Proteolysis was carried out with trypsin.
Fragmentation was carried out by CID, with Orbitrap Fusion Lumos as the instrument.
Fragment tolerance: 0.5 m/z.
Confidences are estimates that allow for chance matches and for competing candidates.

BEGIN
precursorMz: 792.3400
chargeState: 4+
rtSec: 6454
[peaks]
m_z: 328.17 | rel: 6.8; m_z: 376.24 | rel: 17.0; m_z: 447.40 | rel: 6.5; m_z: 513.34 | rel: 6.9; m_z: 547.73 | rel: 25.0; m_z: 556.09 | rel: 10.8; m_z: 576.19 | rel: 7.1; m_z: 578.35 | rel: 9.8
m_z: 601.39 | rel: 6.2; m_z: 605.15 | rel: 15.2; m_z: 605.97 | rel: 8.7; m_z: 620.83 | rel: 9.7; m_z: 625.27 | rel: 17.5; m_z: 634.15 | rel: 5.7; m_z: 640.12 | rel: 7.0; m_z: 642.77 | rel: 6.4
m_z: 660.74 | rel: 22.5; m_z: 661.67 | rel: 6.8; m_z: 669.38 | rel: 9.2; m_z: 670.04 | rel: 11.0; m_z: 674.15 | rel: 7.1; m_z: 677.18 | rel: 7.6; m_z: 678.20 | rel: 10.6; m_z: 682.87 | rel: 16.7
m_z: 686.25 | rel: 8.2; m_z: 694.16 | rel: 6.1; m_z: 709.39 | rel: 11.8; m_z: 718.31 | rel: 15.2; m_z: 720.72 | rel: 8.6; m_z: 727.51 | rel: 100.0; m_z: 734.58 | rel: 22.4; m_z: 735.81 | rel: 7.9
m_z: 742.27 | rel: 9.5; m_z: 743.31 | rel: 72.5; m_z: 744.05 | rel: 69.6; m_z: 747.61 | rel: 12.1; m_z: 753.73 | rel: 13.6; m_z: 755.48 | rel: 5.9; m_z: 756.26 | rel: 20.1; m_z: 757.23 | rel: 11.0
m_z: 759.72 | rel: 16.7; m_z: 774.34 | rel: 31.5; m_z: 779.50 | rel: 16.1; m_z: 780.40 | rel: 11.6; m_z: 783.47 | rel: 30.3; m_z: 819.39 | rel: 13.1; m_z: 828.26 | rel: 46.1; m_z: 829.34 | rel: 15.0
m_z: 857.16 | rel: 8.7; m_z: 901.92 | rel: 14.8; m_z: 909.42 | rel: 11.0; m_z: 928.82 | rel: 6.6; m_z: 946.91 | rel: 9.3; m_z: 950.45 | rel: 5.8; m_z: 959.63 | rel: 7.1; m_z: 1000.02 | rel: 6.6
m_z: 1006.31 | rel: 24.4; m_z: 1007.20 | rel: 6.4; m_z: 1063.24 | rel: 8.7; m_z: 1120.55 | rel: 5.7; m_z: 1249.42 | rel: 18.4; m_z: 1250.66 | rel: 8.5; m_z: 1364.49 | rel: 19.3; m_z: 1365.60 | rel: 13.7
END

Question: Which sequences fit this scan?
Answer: [Acetyl]-ADVLDLHEAGGEDFAMDEDGDES[Phospho]IHK[TMT6plex]
Probability correct: 99%
Other contenders: none in contention

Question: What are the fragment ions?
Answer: 376.24 (y1+ +K[TMT6plex]) | 513.34 (y2+ +H) | 547.73 (y7++) | 605.15 (y8++ +D) | 727.51 (y10++ +DE) | 828.26 (y12++ +AM) | 901.92 (y13++ +F) | 959.63 (y14++ +D) | 640.12 (y14+++) | 909.42 (y22+++) | 328.17 (b3+ +[Acetyl]-ADV) | 556.09 (b5+ +LD) | 669.38 (b6+ +L) | 1006.31 (b9+ +HEA) | 1063.24 (b10+ +G) | 1120.55 (b11+ +G) | 625.27 (b12++ +E) | 1364.49 (b13+ +D) | 682.87 (b13++) | 756.26 (b14++ +F) | 857.16 (b16++ +AM) | 620.83 (y9-H3PO4++) | 678.20 (y10-H3PO4++) | 744.05 (y11-H3PO4++) | 779.50 (y12-H3PO4++) | 950.45 (y14-H2O++) | 1249.42 (b12+ or y20++) | 1007.20 (b9+ isotope) | 1365.60 (b13+ isotope)

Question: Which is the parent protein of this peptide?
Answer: RNA-binding protein 8A (RBM8A, Q9Y5S9), residues 2 to 27.

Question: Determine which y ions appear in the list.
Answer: y1, y2, y7, y8, y10, y12, y13, y14 and y22.

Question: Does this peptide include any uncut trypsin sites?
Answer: Missed sites: 0.